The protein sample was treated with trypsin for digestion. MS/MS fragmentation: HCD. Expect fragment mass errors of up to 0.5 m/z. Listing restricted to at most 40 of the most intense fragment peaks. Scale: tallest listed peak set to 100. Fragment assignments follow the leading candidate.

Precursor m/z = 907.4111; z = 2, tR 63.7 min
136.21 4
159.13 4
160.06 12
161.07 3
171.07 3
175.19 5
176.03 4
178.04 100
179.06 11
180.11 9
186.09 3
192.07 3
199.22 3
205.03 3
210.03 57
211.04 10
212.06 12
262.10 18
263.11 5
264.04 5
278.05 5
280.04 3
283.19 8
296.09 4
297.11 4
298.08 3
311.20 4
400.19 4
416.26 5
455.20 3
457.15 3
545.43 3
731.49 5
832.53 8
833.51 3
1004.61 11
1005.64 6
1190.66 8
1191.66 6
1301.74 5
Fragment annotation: 175.19 is y_1 | 416.26 is y_3 | 545.43 is y_4 | 731.49 is y_5 | 832.53 is y_6 | 1004.61 is y_8 | 1190.66 is y_10 | 311.20 is b_2 | 1301.74 is y_11-NH3 | 283.19 is a_2 | 159.13 is imm W | 833.51 is y_6 M+1 | 1005.64 is y_8 M+1 | 1191.66 is y_10 M+1
Peptide candidates:
1) YFGQQGEGDTWEQLR	90%
Modified residues: none
Chemical formula: C80H112N22O27
Theoretical neutral mass: 1812.8067 Da
Mass error: +0.5 ppm
Bond coverage: 8 of 14
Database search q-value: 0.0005
Measured neutral mass: 1812.808 Da